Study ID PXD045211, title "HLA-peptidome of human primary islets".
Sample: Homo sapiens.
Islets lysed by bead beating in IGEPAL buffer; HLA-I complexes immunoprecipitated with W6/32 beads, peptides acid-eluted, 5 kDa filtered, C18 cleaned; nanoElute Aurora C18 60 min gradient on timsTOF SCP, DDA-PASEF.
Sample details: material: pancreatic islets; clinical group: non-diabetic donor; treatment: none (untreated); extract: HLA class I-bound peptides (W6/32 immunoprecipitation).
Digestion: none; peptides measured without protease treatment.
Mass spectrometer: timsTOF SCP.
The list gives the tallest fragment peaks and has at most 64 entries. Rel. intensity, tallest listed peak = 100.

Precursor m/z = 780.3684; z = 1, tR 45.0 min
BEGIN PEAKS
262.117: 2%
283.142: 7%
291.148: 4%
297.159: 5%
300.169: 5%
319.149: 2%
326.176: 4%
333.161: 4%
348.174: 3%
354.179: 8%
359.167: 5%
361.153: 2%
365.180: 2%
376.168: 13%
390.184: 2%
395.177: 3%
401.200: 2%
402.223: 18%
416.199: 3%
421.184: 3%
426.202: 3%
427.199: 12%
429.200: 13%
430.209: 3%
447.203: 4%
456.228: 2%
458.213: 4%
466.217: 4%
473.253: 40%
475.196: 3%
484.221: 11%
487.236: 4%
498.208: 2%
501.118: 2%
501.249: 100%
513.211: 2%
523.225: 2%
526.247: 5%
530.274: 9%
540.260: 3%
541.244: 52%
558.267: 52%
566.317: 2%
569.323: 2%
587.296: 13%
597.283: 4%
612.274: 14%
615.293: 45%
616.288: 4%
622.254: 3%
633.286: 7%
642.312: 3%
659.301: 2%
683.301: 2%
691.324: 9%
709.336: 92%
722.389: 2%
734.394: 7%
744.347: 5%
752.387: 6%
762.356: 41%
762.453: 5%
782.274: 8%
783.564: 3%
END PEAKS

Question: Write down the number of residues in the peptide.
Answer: Length: 9 residues.

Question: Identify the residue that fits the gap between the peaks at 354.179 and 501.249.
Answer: Here the gap is 147.070, a match for phenylalanine (F) with its residue mass of 147.068.

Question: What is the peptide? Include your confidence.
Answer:
1. APAGGFGGF - 0.99

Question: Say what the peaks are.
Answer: 427.199 y4, 484.221 y5, 541.244 y6, 612.274 y7, 709.336 y8, 297.159 b4, 354.179 b5, 501.249 b6, 558.267 b7, 615.293 b8, 262.117 y3-H2O, 540.260 b7-H2O, 597.283 b8-H2O, 473.253 a6, 530.274 a7, 587.296 a8, 762.356 parent-H2O, 283.142 int(PAGG), 333.161 int(AGGF), 430.209 int(PAGGF), 487.236 int(PAGGFG), 616.288 b8 M+1

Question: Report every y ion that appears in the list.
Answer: y4, y5, y6, y7 and y8.

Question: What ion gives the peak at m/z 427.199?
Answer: The signal at m/z 427.199 is annotated y4: the last 4 residues (FGGF), charge 1+.

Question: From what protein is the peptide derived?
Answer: Nucleoporin p54 (NUP54, Q7Z3B4), residues 20 to 28.

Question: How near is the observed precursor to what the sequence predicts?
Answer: By calculation the m/z is 780.3675, which means an error of +1.1 ppm.